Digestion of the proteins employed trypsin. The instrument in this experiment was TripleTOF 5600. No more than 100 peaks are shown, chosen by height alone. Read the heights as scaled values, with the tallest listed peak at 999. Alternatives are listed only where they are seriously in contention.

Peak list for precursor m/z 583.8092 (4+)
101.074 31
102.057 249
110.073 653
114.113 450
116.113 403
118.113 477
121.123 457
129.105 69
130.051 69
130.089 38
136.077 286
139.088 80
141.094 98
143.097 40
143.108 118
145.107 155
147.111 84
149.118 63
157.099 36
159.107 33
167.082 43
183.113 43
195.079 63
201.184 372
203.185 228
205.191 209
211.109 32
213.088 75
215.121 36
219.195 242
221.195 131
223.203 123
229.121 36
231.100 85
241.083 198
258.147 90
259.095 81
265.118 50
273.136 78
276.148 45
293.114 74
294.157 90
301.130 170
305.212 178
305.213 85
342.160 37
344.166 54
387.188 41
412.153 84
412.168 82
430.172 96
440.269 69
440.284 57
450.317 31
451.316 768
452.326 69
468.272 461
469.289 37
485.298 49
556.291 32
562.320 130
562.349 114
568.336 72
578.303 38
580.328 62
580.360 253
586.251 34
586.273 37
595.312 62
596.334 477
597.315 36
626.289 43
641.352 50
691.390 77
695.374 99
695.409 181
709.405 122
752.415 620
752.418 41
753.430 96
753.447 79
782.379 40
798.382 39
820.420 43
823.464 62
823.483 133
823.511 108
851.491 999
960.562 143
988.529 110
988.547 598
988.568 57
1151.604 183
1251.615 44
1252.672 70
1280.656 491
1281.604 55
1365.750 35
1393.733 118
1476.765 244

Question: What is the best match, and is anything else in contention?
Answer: {"[iTRAQ8plex]-YQVGVHYELTEEEK[iTRAQ8plex]": "99%"}

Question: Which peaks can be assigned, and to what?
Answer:
m/z 110.073: imm(H)
m/z 114.113: reporter ion
m/z 116.113: reporter ion
m/z 118.113: reporter ion
m/z 136.077: imm(Y)
m/z 265.118: int YE-CO
m/z 273.136: int HY-CO
m/z 293.114: int YE
m/z 294.157: int GVH
m/z 301.130: int HY
m/z 305.212: intact tag
m/z 430.172: int HYE
m/z 440.284: a1
m/z 451.316: y1
m/z 468.272: b1
m/z 562.349: y2-H2O
m/z 568.336: a2
m/z 580.360: y2
m/z 596.334: b2
m/z 691.390: y3-H2O
m/z 695.409: b3
m/z 709.405: y3
m/z 752.418: b4
m/z 782.379: y10-NH3^2+
m/z 820.420: y4-H2O
m/z 851.491: b5
m/z 988.547: b6
m/z 1151.604: b7
m/z 1280.656: b8
m/z 1365.750: a9
m/z 1393.733: b9
m/z 1476.765: b10-H2O

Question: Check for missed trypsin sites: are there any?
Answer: None.